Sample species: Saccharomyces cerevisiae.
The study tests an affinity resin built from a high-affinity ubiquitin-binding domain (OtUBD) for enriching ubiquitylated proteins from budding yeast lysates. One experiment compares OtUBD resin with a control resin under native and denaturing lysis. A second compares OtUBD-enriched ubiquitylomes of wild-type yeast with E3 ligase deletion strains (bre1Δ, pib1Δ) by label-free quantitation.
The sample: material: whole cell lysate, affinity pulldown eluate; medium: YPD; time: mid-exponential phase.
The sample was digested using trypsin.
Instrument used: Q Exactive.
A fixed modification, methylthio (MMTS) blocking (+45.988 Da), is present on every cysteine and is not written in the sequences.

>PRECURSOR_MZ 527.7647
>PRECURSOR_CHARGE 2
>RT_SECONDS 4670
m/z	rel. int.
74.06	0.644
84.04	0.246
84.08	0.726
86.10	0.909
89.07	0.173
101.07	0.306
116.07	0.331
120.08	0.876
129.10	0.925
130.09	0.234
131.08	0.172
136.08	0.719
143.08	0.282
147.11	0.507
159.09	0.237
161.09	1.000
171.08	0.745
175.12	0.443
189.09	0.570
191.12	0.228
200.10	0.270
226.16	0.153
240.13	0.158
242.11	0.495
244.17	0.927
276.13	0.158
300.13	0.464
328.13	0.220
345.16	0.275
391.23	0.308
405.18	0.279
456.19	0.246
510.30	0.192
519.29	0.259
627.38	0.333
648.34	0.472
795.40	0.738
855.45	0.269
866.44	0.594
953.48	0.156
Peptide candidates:
#1 TSAFEQFPK (prob. 0.99)
Modifications: none
Theoretical neutral mass: 1053.5131 Da
Precursor mass error: +1.6 ppm
Matched intensity: 66%
Bonds covered: 8 of 8
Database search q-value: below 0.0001
Stretches of unproven order: none
Fragment annotation:
ion	m/z
y1	147.11
y2	244.17
y3	391.23
y4	519.29
y5	648.34
y6	795.40
y7	866.44
y8	953.48
b2	189.09
y1-H2O	129.10
y1-NH3	130.09
y2-H2O	226.16
b2-H2O	171.08
b3-H2O	242.11
a1	74.06
a2	161.09
int. QF	276.13
int. FEQ	405.18
imm(E-H2O)	84.04
imm(K-NH3)	84.08
imm(Q)	101.07
imm(F)	120.08